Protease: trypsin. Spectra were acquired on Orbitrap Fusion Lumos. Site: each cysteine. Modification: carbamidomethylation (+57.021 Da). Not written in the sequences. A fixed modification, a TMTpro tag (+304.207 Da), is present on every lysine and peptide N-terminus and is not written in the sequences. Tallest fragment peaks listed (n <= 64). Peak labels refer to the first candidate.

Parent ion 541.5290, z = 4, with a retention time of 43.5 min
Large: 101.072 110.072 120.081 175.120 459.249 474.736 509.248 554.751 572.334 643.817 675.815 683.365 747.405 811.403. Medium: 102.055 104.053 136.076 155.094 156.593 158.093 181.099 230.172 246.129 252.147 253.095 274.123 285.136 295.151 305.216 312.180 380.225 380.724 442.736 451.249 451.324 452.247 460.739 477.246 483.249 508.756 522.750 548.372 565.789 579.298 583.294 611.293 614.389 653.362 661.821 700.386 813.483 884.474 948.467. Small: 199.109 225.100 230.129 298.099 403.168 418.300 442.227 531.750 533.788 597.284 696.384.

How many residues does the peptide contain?
Its length is 14 residues.

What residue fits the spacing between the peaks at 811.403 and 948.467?
The gap comes to 137.064. The residue that fits is histidine (H), residue mass 137.059.

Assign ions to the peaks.
175.120 is y_1 +R | 312.180 is y_2 +H | 156.593 is y_2++ | 459.249 is y_3 +F | 230.129 is y_3++ | 572.334 is y_4 +L | 700.386 is y_5 +Q | 813.483 is y_6 +L | 452.247 is b_1 +M[Oxidation] | 583.294 is b_2 +M | 696.384 is b_3 +L | 811.403 is b_4 +D | 948.467 is b_5 +H | 474.736 is b_5++ | 554.751 is b_6++ +C | 611.293 is b_7++ +L | 675.815 is b_8++ +E | 158.093 is y_1-NH3 | 295.151 is y_2-NH3 | 442.227 is y_3-NH3 | 683.365 is y_5-NH3 | 747.405 is b_4-CH4SO | 225.100 is int. DH-CO | 246.129 is int. CL-CO | 253.095 is int. DH | 274.123 is int. CL | 285.136 is int. FH | 298.099 is int. HC | 403.168 is int. CLE | 101.072 is imm Q | 102.055 is imm E | 104.053 is imm M | 110.072 is imm H | 120.081 is imm F | 305.216 is cleaved tag

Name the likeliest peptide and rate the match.
1. M[Oxidation]MLDHCLELQLFHR (prob. 90%)
2. MM[Oxidation]LDHCLELQLFHR (prob. 10%)

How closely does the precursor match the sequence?
The calculated value is m/z 541.5263, and the resulting error is +5.0 ppm.

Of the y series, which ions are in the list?
y1, y2, y3, y4, y5 and y6.

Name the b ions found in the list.
b1, b2, b3, b4, b5, b6, b7 and b8.

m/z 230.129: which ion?
The m/z 230.129 peak is y_3++, meaning the last 3 residues (FHR), charge 2+.